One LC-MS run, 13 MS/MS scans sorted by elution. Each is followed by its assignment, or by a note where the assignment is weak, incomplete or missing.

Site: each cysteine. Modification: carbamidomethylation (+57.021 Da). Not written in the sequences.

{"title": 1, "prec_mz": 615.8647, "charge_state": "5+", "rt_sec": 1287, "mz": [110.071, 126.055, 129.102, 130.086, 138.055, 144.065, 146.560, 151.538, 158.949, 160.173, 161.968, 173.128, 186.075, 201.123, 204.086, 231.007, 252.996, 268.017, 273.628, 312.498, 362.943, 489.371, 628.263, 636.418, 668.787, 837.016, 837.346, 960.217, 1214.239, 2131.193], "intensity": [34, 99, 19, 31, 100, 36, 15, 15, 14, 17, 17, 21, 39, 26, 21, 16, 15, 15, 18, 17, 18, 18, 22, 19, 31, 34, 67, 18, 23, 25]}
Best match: unknown

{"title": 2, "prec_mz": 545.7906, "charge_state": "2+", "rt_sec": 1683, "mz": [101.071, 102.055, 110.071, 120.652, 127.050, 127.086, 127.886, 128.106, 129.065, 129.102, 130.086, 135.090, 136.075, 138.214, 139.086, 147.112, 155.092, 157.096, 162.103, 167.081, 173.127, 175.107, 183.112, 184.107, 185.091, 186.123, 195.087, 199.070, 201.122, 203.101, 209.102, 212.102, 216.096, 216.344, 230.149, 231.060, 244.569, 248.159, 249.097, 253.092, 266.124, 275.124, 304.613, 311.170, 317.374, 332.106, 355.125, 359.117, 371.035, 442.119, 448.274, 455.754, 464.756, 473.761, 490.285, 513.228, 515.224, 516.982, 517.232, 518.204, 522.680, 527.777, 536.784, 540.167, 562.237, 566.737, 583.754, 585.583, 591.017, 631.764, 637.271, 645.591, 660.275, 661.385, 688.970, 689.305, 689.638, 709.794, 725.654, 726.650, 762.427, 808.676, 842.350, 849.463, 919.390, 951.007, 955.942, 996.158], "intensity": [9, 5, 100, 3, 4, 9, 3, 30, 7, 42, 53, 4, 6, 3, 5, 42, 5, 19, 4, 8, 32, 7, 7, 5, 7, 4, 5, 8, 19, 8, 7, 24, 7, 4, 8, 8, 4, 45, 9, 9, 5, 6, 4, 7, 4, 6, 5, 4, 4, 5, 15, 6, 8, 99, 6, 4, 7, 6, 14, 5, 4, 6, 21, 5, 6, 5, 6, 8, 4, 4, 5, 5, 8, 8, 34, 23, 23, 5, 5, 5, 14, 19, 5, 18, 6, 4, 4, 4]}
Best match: SGPSTNVTVTK 0.98
Precursor mass error: +0.0 ppm | Cleavages seen: 7 of 10 | Source protein: pyruvate dehydrogenase (acetyl-transferring) (bma-pdha-1.1, A0A0K0IQJ7) | Protein positions: 44-54 | Species: Brugia malayi
Explained peaks: b2-H2O 127.050, y1-H2O 129.102, y1-NH3 130.086, y1 147.112, y2-H2O 230.149, y2 248.159, y4 448.274, y9-H2O^2+ 464.756, y9^2+ 473.761, prec-H2O^2+ 536.784, y6 661.385, y7 762.427, y8 849.463

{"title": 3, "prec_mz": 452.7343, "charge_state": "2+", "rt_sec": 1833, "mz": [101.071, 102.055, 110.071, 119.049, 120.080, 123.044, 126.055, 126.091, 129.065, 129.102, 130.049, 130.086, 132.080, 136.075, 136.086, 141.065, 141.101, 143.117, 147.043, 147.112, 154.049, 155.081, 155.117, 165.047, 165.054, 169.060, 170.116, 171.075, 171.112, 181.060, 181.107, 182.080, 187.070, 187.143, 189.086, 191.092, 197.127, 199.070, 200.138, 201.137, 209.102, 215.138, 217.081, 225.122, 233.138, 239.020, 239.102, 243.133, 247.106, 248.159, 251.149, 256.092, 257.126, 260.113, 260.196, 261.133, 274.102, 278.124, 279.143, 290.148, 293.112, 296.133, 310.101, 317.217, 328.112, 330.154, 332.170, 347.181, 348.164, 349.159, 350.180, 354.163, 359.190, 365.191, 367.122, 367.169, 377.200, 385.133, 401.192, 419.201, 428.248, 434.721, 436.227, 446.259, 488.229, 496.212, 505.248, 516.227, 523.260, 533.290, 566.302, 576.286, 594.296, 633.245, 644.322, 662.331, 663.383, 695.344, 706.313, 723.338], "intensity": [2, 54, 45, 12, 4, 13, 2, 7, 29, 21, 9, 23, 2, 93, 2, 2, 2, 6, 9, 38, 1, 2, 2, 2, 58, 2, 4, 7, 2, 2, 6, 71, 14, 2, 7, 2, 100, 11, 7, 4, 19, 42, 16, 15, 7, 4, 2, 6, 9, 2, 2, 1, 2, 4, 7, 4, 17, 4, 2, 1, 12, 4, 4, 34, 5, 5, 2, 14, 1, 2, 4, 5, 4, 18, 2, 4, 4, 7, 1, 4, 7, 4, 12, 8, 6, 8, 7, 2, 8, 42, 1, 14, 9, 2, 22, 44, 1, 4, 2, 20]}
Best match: EIESEGLK 0.98
Precursor mass error: -1.0 ppm | Cleavages seen: 6 of 7 | Source protein: Uncharacterized protein (Bm630, A0A4E9EXP0) | Protein positions: 231-238 | Species: Brugia malayi
Explained peaks: a1 102.055, y1-H2O 129.102, y1-NH3 130.086, y1 147.112, a2 215.138, b2-H2O 225.122, b2 243.133, SEG-H2O internal 256.092, y2 260.196, SEG internal 274.102, y3 317.217, b3-H2O 354.163, y4-H2O 428.248, y4 446.259, y5 533.290, y6-H2O 644.322, y6 662.331

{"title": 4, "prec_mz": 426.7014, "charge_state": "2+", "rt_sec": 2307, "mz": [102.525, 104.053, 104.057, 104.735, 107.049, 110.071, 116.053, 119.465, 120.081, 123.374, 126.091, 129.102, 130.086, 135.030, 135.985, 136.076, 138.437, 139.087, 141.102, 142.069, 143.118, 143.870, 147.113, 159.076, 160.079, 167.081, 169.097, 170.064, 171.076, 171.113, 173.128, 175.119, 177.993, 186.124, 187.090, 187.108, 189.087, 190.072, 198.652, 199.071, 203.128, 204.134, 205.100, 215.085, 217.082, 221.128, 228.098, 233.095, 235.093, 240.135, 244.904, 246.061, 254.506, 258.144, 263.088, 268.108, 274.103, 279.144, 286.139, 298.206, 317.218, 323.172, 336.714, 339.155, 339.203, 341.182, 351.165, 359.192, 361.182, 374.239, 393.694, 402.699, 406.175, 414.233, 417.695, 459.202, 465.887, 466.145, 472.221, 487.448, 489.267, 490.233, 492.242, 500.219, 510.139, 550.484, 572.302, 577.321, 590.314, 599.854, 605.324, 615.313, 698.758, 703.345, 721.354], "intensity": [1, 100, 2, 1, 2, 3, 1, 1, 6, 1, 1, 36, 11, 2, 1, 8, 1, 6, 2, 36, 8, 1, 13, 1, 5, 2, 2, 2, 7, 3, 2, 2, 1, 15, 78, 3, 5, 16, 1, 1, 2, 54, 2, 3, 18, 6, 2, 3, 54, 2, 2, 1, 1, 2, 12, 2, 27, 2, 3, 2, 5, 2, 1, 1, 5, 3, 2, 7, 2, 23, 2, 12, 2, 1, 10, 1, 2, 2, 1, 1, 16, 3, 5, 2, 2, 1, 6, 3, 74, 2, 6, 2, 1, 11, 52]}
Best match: MMTSTPGK 0.70
Explained peaks: M immonium 104.053, y1-H2O 129.102, y1-NH3 130.086, y1 147.113, TS-H2O internal 171.076, y2-H2O 186.124, y2-NH3 187.108, TS internal 189.087, y2 204.134, MT-CO internal 205.100, MT-H2O internal 215.085, MT internal 233.095, a2 235.093, b2 263.088, STP internal 286.139, y7^2+ 361.182, prec-H2O^2+ 417.695, y5 489.267, y6-H2O 572.302, y6 590.314, y7-H2O 703.345, y7 721.354

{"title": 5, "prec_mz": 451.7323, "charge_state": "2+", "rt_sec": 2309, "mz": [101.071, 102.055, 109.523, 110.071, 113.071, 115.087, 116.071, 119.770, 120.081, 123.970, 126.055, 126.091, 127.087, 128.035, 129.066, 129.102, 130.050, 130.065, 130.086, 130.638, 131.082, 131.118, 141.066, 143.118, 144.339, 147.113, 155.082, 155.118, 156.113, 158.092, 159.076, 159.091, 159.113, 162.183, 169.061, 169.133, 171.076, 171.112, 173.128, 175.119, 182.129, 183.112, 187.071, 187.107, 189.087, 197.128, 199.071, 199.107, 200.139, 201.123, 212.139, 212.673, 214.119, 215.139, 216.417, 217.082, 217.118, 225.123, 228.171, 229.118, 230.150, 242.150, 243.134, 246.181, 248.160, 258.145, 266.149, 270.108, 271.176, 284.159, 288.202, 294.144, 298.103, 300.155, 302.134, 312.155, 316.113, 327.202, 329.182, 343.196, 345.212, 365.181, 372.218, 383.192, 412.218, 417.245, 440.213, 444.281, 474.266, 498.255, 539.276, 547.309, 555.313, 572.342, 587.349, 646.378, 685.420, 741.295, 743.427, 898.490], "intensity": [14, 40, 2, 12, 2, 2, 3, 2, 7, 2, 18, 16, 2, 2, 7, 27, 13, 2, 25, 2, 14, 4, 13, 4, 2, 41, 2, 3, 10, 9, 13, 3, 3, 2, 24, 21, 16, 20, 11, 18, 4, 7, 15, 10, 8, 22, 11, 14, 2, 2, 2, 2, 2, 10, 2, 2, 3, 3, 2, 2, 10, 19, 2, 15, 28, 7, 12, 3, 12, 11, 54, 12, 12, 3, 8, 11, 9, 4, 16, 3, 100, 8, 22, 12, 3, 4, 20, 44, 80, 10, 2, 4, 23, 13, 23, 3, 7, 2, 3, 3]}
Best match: EGEIGEIR 0.95
Precursor mass error: -0.5 ppm | Cleavages seen: 6 of 7 | Source protein: Bm9080 (Bm18077, A0A0K0JY14) | Protein positions: 71-78 | Species: Brugia malayi
Explained peaks: a1 102.055, y1-NH3 158.092, a2 159.076, b2-H2O 169.061, y1 175.119, b2 187.071, y2-NH3 271.176, y2 288.202, b3-H2O 298.103, GEI internal 300.155, b3 316.113, y3 417.245, y4 474.266, y5 587.349

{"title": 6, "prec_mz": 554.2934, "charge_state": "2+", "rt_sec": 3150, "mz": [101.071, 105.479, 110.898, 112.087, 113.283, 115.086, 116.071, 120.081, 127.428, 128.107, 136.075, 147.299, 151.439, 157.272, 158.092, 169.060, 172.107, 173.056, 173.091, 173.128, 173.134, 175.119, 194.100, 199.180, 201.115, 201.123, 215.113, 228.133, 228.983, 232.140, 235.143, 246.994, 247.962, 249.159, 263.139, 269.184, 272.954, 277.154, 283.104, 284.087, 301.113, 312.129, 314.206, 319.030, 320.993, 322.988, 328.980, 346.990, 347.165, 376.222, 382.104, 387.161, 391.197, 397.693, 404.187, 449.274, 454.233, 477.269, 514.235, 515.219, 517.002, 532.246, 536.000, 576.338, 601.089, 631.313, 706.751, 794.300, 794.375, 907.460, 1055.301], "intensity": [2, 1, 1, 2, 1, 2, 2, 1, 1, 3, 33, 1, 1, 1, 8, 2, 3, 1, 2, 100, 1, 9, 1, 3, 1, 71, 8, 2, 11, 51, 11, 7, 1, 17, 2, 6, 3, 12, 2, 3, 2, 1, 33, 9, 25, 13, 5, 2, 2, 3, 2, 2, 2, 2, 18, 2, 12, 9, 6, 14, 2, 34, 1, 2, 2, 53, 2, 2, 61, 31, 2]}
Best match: unknown

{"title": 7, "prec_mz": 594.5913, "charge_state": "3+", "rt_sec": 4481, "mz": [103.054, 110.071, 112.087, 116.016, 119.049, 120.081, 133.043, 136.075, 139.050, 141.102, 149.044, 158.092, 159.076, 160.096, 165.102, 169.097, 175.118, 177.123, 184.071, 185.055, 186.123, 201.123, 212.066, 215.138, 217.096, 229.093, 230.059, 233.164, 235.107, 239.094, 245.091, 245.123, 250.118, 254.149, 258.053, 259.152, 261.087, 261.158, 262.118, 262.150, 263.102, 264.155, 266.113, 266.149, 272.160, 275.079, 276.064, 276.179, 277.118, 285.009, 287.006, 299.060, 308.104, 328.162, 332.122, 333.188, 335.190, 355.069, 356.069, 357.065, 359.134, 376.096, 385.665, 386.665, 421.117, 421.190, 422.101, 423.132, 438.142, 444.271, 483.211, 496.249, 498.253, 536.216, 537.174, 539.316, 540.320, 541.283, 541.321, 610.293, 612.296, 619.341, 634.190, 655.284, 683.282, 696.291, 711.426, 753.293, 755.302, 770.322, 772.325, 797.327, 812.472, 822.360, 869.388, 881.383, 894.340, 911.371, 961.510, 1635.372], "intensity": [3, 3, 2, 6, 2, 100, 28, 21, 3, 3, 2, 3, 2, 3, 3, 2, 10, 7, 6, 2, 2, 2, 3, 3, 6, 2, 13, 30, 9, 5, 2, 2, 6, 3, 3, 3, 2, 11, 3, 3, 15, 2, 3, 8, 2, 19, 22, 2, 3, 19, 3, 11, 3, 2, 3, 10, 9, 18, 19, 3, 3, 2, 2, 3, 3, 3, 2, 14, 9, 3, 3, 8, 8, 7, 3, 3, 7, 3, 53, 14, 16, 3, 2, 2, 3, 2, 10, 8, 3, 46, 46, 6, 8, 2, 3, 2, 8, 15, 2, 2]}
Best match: no reliable match

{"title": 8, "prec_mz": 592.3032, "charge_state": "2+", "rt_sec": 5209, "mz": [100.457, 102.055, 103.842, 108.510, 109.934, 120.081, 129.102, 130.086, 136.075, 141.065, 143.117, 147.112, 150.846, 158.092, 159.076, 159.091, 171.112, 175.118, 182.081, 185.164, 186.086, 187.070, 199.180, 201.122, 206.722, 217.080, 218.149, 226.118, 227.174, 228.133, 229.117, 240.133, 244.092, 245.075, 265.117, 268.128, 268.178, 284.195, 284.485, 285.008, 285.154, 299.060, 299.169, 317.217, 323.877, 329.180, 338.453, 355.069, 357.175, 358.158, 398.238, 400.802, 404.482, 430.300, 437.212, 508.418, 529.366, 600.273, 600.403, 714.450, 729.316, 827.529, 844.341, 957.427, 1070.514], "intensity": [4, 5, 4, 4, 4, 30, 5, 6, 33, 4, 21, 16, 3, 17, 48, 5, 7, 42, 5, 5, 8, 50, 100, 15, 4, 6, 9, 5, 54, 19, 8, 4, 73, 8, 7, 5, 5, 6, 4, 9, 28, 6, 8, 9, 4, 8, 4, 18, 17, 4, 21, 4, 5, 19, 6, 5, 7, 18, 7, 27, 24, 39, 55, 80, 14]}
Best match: LIIDDYFER 0.90
Precursor mass error: -0.2 ppm | Cleavages seen: 5 of 8 | Source protein: BMA-GEI-17 (Bma-gei-17, A0A0K0JMG5) | Protein positions: 378-386 | Species: Brugia malayi
Explained peaks: E immonium 102.055, F immonium 120.081, Y immonium 136.075, y1-NH3 158.092, y1 175.118, a2 199.180, ID-CO internal 201.122, b2 227.174, ID internal 229.117, y5 729.316, y6 844.341, y7 957.427, y8 1070.514
Likely co-fragmented peptide: DAGLLNAVIVAK (2+), giving y1 147.112, b2 187.070, y2 218.149, b3 244.092, y3 317.217, b4 357.175, y4 430.300, y5 529.366, y6 600.403, y7 714.450, y8 827.529

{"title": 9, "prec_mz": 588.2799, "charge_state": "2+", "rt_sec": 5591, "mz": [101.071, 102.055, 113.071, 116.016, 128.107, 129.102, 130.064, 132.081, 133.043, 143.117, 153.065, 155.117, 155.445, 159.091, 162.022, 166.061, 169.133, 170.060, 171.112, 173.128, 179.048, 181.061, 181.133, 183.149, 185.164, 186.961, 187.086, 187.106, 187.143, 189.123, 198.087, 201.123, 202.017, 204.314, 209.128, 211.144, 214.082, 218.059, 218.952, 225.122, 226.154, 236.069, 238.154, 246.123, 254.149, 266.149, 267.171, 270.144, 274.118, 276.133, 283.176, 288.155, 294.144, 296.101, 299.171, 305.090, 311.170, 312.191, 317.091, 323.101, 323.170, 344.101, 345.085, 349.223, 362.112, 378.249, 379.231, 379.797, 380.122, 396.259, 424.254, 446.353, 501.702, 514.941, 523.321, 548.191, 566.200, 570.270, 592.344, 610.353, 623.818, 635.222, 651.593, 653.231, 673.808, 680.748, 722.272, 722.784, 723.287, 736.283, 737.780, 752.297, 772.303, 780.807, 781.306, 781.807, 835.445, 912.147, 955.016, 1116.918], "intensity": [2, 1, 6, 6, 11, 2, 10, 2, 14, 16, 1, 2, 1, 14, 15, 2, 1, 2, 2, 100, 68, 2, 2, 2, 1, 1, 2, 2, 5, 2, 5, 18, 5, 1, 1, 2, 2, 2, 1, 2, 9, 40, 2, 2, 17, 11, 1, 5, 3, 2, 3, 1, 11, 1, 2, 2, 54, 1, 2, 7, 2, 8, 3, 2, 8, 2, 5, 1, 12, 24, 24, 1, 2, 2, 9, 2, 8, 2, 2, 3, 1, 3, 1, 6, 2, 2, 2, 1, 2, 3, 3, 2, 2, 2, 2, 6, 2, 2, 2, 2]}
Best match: no reliable match

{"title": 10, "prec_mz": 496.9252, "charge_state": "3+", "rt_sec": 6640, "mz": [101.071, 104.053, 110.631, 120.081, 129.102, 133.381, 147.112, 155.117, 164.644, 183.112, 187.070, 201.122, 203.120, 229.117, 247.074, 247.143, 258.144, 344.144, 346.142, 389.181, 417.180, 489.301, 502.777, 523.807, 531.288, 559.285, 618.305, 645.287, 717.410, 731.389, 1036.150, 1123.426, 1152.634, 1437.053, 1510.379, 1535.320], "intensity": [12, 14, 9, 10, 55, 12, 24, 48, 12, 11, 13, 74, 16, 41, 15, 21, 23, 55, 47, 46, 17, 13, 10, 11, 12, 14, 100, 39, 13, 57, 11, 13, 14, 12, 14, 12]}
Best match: VMDAIDILDDLQK 0.98
Precursor mass error: -0.3 ppm | Cleavages seen: 6 of 12 | Source protein: Serine/threonine-protein phosphatase 2A activator (Bm7078, A0A0J9Y184) | Protein positions: 64-76 | Species: Brugia malayi
Explained peaks: Q immonium 101.071, M immonium 104.053, y1-H2O 129.102, y1 147.112, a2 203.120, y2-NH3 258.144, LDD internal 344.144, b3 346.142, a4 389.181, b4 417.180, y5 618.305, b6 645.287, y6 731.389

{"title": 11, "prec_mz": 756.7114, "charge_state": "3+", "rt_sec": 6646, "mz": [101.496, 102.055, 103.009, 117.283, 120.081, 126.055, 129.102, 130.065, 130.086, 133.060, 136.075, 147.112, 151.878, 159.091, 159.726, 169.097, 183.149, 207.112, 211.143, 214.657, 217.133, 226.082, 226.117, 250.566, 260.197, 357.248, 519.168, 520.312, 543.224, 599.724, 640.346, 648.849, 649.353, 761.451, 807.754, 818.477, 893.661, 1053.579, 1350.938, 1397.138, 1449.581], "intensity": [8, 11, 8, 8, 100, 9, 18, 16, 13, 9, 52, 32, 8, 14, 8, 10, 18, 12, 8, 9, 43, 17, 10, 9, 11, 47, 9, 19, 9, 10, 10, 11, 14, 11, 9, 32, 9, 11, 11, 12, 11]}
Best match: VDGLNENETPFSFGGALYPLK 0.90
Precursor mass error: +0.6 ppm | Cleavages seen: 7 of 20 | Source protein: BMA-NPP-12 (bma-npp-12, A0A0H5S8B8) | Protein positions: 1129-1149 | Species: Brugia malayi
Explained peaks: E immonium 102.055, F immonium 120.081, y1-H2O 129.102, y1-NH3 130.086, Y immonium 136.075, y1 147.112, PL-CO internal 183.149, PL internal 211.143, y2 260.197, y3 357.248, y4 520.312, y12-NH3^2+ 640.346, y12^2+ 648.849, y12^2+ M+1 649.353, y7 761.451, y8 818.477

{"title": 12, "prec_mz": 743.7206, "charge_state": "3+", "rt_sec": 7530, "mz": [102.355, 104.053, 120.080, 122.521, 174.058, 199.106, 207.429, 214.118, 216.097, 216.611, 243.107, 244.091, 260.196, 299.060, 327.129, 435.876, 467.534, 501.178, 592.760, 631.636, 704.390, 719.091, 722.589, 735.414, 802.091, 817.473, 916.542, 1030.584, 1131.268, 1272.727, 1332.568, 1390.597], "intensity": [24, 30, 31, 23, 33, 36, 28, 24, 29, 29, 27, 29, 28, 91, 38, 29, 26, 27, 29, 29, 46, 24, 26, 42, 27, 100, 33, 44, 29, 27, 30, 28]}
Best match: [+42.0106]-MENTLEPTLQNVINQTTLK 0.90
Precursor mass error: +1.8 ppm | Cleavages seen: 7 of 18
Explained peaks: M immonium 104.053, b1 174.058, y2 260.196, y6 704.390, y13^2+ 735.414, y7 817.473, y8 916.542, y9 1030.584

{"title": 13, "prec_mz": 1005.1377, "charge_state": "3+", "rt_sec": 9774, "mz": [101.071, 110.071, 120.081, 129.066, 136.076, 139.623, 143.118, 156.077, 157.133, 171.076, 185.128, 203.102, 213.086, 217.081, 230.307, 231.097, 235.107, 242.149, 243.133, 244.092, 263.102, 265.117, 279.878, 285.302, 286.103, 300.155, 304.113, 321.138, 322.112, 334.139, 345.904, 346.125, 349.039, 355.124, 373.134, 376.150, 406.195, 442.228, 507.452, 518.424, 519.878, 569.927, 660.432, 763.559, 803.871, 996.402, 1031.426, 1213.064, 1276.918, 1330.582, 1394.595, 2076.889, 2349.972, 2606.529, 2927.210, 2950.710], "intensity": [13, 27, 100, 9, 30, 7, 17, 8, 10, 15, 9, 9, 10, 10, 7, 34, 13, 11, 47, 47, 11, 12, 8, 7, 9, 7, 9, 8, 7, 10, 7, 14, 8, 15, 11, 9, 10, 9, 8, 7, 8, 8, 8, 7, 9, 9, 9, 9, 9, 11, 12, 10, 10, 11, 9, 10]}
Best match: no reliable match

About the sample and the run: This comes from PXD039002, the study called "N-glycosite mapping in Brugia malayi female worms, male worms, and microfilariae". This one is from Brugia malayi. Sample conditions: material: whole worms; time: adult female; treatment: PNGase F deglycosylation in 18O water; extract: total tryptic peptides (no enrichment). Proteins were cut into peptides with trypsin. Which instrument and fragmentation? Q Exactive and HCD.